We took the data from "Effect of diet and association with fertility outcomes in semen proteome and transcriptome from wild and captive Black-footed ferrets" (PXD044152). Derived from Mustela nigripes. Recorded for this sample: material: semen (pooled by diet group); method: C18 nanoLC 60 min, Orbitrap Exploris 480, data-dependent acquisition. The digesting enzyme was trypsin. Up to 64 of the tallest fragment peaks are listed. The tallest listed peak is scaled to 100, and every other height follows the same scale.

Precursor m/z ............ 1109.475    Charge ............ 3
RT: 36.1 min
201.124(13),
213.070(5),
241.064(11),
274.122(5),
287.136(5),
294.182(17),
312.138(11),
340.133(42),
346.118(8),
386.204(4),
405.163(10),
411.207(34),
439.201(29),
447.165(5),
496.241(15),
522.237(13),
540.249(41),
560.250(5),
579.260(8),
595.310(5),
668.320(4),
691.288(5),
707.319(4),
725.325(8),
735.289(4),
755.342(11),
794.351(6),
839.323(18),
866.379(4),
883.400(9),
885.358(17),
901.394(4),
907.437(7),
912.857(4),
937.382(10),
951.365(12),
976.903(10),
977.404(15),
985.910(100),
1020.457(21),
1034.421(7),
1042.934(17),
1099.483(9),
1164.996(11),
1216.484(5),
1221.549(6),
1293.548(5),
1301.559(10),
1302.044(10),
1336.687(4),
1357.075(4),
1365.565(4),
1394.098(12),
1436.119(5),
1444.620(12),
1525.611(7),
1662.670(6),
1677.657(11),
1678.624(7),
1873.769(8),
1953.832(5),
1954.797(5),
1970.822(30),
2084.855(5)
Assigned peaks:
| m/z | ion |
|---|---|
| 294.18 | y(2) +FK |
| 496.24 | y(4) +SD |
| 595.31 | y(5) +V |
| 755.34 | y(6) +C(cam) |
| 883.40 | y(7) +Q |
| 1020.46 | y(8) +H |
| 1365.57 | y(11) +ETD |
| 1525.61 | y(12) +C(cam) |
| 1662.67 | y(13) +H |
| 1873.77 | y(15) +PN |
| 937.38 | y(15) 2+ |
| 1970.82 | y(16) +P |
| 985.91 | y(16) 2+ |
| 2084.86 | y(17) +N |
| 1042.93 | y(17) 2+ |
| 1099.48 | y(18) 2+ +L |
| 1165.00 | y(19) 2+ +M |
| 1221.55 | y(20) 2+ +L |
| 1301.56 | y(21) 2+ +C(cam) |
| 1394.10 | y(23) 2+ +GQ |
| 1444.62 | y(24) 2+ +T |
| 241.06 | b(2) +C(pyrocam)P |
| 340.13 | b(3) +V |
| 439.20 | b(4) +V |
| 540.25 | b(5) +T |
| 725.33 | b(7) +GQ |
| 885.36 | b(8) +C(cam) |
| 866.38 | y(7)-NH3 |
| 976.90 | y(16)-H2O 2+ |
| 977.40 | y(16)-NH3 2+ |
| 1034.42 | y(17)-NH3 2+ |
| 1357.08 | y(22)-NH3 2+ |
| 1436.12 | y(24)-NH3 2+ |
| 522.24 | b(5)-H2O |
| 579.26 | b(6)-H2O |
| 707.32 | b(7)-H2O |
| 213.07 | a(2) |
| 312.14 | a(3) |
| 411.21 | a(4) |
| 201.12 | int. VT |
| 274.12 | int. C(cam)L |
| 287.14 | int. TGQ |
| 346.12 | int. GQC(cam) |
| 386.20 | int. VTGQ |
| 405.16 | int. C(cam)LM |
| 447.17 | int. TGQC(cam) |
| 735.29 | int. PPNHC(cam)E |
Putative peptide: C(pyrocam)PVVTGQC(cam)LMLNPPNHC(cam)ETDHQC(cam)VSDFK [75%]